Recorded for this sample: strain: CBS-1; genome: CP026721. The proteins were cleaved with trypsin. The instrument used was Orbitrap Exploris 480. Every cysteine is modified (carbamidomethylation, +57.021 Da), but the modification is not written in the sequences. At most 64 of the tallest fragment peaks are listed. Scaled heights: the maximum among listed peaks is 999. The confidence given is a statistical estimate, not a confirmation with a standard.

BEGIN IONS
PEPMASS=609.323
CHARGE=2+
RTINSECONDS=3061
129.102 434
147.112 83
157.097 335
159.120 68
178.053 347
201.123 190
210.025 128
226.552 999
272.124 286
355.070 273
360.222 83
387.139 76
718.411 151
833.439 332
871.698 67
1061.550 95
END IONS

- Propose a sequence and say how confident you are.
  1. GVDIDGSLTNVK (99%)

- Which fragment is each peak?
  a2 at 129.102, y1 at 147.112, b2 at 157.097, internal SL at 201.123, b3 at 272.124, y3 at 360.222, y7 at 718.411, y8 at 833.439, y10 at 1061.550

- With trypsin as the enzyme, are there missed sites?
  No missed cleavages.

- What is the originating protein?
  Uncharacterized protein (CBS1_07155, A0AAE5XCQ6), residues 46 to 57.